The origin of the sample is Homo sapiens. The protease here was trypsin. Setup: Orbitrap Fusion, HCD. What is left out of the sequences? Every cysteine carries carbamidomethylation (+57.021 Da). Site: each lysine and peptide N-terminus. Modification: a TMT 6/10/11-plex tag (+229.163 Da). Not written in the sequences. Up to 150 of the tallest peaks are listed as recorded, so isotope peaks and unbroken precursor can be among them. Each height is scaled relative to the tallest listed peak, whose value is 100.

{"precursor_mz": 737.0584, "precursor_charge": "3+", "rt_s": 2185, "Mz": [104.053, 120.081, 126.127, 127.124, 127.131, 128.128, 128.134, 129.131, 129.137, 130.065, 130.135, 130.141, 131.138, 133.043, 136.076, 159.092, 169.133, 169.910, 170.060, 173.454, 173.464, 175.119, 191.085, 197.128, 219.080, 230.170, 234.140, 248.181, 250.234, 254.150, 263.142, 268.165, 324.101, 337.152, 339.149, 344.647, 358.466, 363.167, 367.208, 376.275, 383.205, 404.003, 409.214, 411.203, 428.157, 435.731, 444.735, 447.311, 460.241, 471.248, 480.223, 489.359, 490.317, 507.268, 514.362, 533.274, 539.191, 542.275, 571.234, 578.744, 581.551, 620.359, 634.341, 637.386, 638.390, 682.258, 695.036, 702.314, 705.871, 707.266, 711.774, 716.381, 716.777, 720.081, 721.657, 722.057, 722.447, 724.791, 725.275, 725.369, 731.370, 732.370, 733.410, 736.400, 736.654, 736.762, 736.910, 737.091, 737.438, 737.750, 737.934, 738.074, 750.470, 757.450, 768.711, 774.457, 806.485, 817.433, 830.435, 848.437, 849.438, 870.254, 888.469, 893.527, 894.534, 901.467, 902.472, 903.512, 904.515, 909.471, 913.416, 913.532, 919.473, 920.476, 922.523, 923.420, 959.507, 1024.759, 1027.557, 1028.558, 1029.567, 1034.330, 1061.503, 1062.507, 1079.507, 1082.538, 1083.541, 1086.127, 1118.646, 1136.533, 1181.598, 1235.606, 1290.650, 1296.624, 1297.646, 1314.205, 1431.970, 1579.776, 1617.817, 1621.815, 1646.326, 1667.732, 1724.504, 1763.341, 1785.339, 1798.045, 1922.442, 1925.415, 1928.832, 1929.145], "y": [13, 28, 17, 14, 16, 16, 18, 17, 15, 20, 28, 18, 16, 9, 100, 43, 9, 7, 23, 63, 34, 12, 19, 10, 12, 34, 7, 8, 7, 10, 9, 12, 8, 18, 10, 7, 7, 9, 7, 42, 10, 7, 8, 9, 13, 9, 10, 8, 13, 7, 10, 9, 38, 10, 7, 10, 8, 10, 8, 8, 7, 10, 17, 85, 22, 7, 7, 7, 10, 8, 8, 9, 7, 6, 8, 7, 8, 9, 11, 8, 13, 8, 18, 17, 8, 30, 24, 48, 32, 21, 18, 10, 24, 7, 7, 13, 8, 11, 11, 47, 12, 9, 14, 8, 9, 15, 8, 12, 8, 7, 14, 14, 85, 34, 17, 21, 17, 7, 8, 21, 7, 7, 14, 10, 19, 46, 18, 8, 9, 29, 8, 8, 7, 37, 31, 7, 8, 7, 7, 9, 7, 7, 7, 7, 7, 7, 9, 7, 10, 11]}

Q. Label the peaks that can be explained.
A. 376.28 (y1), 490.32 (y2), 637.39 (y3), 750.47 (y4), 913.53 (y5), 1028.56 (y6), 634.34 (b3), 733.41 (b4), 848.44 (b5), 919.47 (b6), 1082.54 (b7), 1181.60 (b8), 1296.62 (b9), 620.36 (y3-NH3), 716.38 (b4-NH3), 830.44 (b5-H2O), 901.47 (b6-H2O), 731.37 (precursor-NH3+++), 120.08 (immonium F), 136.08 (immonium Y), 230.17 (tag ion), 126.13 (reporter ion), 127.12 (reporter ion), 127.13 (reporter ion), 128.13 (reporter ion), 128.13 (reporter ion), 129.13 (reporter ion), 129.14 (reporter ion), 130.14 (reporter ion), 130.14 (reporter ion), 131.14 (reporter ion), 638.39 (y3 isotope), 849.44 (b5 isotope), 902.47 (b6-H2O isotope), 920.48 (b6 isotope), 1029.57 (y6 isotope), 1083.54 (b7 isotope)

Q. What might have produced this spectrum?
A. QEFVDAYVDYIFNK - 0.99

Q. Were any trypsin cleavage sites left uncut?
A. No.

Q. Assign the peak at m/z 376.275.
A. That's y1 at m/z 376.275, in other words the last residue (K), charge 1+.

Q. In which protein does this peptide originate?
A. Probable E3 ubiquitin-protein ligase HERC4 (HERC4, Q5GLZ8), residues 894 to 907.

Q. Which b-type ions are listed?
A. b3, b4, b5, b6, b7, b8 and b9.